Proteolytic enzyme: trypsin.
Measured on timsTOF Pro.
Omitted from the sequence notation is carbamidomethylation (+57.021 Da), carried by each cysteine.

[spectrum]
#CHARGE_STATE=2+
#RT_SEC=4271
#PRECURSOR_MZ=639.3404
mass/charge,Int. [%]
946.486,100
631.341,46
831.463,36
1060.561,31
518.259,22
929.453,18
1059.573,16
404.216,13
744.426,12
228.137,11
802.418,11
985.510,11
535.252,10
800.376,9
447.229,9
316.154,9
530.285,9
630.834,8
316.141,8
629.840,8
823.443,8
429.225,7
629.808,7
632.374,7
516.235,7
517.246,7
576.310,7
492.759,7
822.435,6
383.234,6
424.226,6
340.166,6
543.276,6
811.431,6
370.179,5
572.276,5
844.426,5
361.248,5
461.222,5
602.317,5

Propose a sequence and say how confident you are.
AFIDSILNGEAK - confident, 99%

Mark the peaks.
m/z 228.137: internal-LN
m/z 316.154: internal-IDS
m/z 404.216: y4
m/z 447.229: b4
m/z 518.259: y5
m/z 530.285: y10^2
m/z 630.834: precursor-17^2
m/z 631.341: y6
m/z 744.426: y7
m/z 831.463: y8
m/z 929.453: y9-17
m/z 946.486: y9
m/z 1059.573: y10

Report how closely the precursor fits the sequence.
Using the theoretical m/z of 639.3404, one obtains an error of -0.1 ppm.

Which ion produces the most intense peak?
The peak at m/z 946.486 is assigned to y9, which represents the last 9 residues (DSILNGEAK), charge 1+.